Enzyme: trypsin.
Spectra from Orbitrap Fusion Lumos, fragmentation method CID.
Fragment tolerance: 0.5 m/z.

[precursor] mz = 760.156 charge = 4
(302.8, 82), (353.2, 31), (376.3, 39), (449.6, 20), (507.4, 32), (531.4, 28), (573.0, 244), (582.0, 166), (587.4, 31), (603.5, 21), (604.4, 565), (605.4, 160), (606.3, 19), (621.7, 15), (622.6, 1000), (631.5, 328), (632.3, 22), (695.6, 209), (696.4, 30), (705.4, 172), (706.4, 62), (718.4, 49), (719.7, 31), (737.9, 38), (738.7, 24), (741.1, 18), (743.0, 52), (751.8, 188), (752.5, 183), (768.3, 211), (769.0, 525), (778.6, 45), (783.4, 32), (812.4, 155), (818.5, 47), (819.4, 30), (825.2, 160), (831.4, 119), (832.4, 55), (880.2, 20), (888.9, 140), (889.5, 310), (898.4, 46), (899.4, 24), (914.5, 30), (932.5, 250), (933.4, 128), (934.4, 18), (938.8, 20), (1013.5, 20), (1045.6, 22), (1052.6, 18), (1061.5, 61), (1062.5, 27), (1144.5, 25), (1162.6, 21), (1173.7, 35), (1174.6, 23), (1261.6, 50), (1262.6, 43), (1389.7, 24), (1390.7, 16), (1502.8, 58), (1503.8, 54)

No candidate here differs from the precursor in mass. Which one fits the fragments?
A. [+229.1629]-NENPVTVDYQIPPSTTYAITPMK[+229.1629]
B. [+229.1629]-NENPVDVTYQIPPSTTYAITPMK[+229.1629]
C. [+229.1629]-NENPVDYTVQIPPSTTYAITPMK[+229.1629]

C; [+229.1629]-NENPVDYTVQIPPSTTYAITPMK[+229.1629]. Ion matches (b and y): 18 for A, 19 for B and 22 for C.

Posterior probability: 99%
Fragment matches: y1 = 376.3, y2 = 507.4, y3 = 604.4, y3++ = 302.8, y4 = 705.4, y4++ = 353.2, y5 = 818.5, y6 = 889.5, y7 = 1052.6, y12++ = 768.3, y13++ = 825.2, y14++ = 888.9, y15++ = 938.8, b5 = 783.4, b6 = 898.4, b7 = 1061.5, b8 = 1162.6, b8++ = 582.0, b9 = 1261.6, b9++ = 631.5, b10 = 1389.7, b10++ = 695.6, b11 = 1502.8, b11++ = 751.8, b8-H2O = 1144.5, b11-H2O++ = 743.0, y3 13C = 605.4, y4 13C = 706.4, y5 13C = 819.4, b6 13C = 899.4, b7 13C = 1062.5, b9 13C = 1262.6, b10 13C = 1390.7, b11 13C = 1503.8